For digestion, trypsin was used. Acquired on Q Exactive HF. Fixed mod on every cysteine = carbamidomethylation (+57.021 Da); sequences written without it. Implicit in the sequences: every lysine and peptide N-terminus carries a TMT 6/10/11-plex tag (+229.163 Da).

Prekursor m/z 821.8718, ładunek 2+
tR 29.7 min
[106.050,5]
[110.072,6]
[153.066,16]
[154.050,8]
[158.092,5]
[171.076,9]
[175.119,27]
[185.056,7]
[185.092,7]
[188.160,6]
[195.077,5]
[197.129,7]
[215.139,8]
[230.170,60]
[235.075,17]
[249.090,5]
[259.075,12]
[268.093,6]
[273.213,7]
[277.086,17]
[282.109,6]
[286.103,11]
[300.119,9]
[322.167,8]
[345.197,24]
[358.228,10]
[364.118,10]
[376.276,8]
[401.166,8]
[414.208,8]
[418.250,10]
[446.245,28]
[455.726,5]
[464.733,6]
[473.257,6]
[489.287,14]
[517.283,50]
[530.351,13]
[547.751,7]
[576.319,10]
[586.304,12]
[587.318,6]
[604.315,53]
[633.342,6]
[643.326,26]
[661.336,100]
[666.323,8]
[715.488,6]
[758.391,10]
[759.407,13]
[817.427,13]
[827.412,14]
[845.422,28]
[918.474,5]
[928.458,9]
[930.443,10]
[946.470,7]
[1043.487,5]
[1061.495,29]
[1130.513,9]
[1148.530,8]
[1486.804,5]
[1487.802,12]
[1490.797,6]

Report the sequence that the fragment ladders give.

Precursor record: m/z 821.8718 | charge 2+ | neutral mass 1641.729 Da.

Start at 1.007 (a proton) and follow the b series from the N-terminus:
b1 345.197: +344.190 = D with the terminal +229.16
b2 446.245: +101.048 = T
b3 517.283: +71.038 = A
b4 604.315: +87.032 = S
b5 661.336: +57.021 = G
b6 758.391: +97.055 = P
b7 845.422: +87.031 = S
b8 946.470: +101.048 = T
b9 1061.495: +115.025 = D
b10 1148.530: +87.035 = S
(MH+ - H2O) less the final b ion: 476.20 = an open gap

Combined: DTASGPSTDS<476.20>. These steps give only the mass of each gap.

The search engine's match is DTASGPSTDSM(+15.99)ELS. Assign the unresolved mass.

Gap 476.20 -> M(+15.99)ELS (476.194)
Its calculated mass is 1641.724 Da, and the precursor gives 1641.729.

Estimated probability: 99%
Peak annotations: 106.05 y1 +S; 345.20 b1 +D; 446.25 b2 +T; 517.28 b3 +A; 604.32 b4 +S; 661.34 b5 +G; 758.39 b6 +P; 845.42 b7 +S; 946.47 b8 +T; 1061.50 b9 +D; 1148.53 b10 +S; 586.30 b4-H2O; 643.33 b5-H2O; 827.41 b7-H2O; 928.46 b8-H2O; 1043.49 b9-H2O; 1130.51 b10-H2O; 418.25 a2; 489.29 a3; 576.32 a4; 633.34 a5; 817.43 a7; 918.47 a8; 185.09 int PS; 235.08 int SM(+15.99); 249.09 int M(+15.99)E-CO; 259.08 int M(+15.99)E-H2O; 277.09 int M(+15.99)E; 364.12 int SM(+15.99)E; 401.17 int PSTD; 230.17 tag ion